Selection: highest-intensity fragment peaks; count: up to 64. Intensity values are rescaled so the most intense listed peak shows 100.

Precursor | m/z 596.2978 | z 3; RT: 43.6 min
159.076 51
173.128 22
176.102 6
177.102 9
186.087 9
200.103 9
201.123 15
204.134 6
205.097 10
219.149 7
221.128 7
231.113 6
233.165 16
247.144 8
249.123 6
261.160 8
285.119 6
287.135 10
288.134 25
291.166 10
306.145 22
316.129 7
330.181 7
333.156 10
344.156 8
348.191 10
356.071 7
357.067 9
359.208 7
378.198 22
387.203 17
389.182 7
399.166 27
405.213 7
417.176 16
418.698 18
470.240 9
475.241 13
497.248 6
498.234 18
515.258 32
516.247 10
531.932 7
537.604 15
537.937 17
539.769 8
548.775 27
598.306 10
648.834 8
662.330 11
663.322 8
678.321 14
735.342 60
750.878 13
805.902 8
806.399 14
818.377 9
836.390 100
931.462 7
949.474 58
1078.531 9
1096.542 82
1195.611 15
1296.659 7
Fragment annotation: y8+ 836.390, y10+ 1096.542, y7+ 735.342, y9+ 949.474, b2+ 159.076, y5+ 515.258, y10++ 548.775, GFT-H2O internal 288.134, TV-CO internal 173.128, y4+ 378.198, GFT internal 306.145, y5-NH3+ 498.234, y8++ 418.698, FL-CO internal 233.165, y11+ 1195.611, TV internal 201.123, y15-NH3++ 806.399, y6+ 678.321, y9++ 475.241, y14++ 750.878, FTV internal 348.191, y3+ 291.166, QGF internal 333.156, GF internal 205.097, b3+ 287.135, y11++ 598.306, y10-H2O+ 1078.531, y8-H2O+ 818.377, QG internal 186.087, GF-CO internal 177.102, AQ internal 200.103, FL internal 261.160, y12++ 648.834, VF internal 247.144, y10-H2O++ 539.769, y15-H2O++ 805.902, b4+ 344.156, y12+ 1296.659, FTV-H2O internal 330.181, y9-H2O+ 931.462, FT-CO internal 221.128, VF-CO internal 219.149, GFTV internal 405.213, FT-H2O internal 231.113, y2+ 204.134, FT internal 249.123, y5-H2O+ 497.248
Possible sequences:
1. SAQGFTVFLTGYHSSGK [99%]
Elemental formula: C81H119N21O25 | Calculated mass: 1785.8686 Da | Precursor error: +1.7 ppm | Matched intensity: 82% | Residues the ladder does not order: S1-A2, G16-K17

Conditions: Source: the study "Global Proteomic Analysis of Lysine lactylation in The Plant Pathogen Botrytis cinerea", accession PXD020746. Mycelia grown in YEPD, lysed in urea buffer, TCA/acetone precipitated, trypsin digested, high-pH reverse-phase fractionated, anti-lactyllysine immunoaffinity enriched; nanoLC C18 reversed-phase, Q Exactive Orbitrap data-dependent MS/MS. Protein cleavage by trypsin. Fragmentation by HCD; spectra measured on Q Exactive HF.